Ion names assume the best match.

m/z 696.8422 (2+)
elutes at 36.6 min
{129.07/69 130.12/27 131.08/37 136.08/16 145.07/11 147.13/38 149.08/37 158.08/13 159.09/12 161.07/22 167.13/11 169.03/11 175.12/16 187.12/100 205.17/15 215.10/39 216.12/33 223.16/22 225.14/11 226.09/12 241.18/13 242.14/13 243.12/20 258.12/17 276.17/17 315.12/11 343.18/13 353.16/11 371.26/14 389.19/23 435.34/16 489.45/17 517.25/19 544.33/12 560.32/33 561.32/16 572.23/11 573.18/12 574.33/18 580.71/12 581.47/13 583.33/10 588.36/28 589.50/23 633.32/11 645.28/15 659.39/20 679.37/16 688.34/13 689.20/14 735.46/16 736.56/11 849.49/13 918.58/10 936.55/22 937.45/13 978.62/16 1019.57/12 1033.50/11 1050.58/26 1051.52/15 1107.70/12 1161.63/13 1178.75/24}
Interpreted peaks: 147.13 [y1 +K]; 276.17 [y2 +E]; 389.19 [y3 +I]; 517.25 [y4 +Q]; 588.36 [y5 +A]; 735.46 [y6 +F]; 849.49 [y7 +N]; 936.55 [y8 +S]; 1050.58 [y9 +N]; 215.10 [b2 +DV]; 343.18 [b3 +Q]; 544.33 [b5 +NS]; 129.07 [y1-18]; 258.12 [y2-18]; 371.26 [y3-18]; 1033.50 [y9-17]; 187.12 [a2]; 315.12 [a3]; 937.45 [y8 iso1]; 1051.52 [y9 iso1]
Proposed peptide: DVQNSNFAQIEK
Estimated confidence: almost certain
Chemical formula: C59H93N17O22
Share of listed intensity explained: 41%
Protein: Dihydrolipoamide acetyltransferase component of pyruvate dehydrogenase complex (Tb11.01.3550, Q383B2)
Species: Trypanosoma brucei
Observed mass: 1391.670 Da

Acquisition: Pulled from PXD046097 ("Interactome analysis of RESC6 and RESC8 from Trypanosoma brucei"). Source species: Trypanosoma brucei. Conditions of this sample: strain: procyclic form 29-13; material: mitochondrial extract; extract: streptavidin pulldown of biotinylated proteins; genotype: RESC6-TurboID, RESC14 RNAi. The proteins were cleaved with trypsin. MS2 spectra: HCD, acquired on Orbitrap Fusion Lumos. Fragment m/z values are accurate only to about 0.5.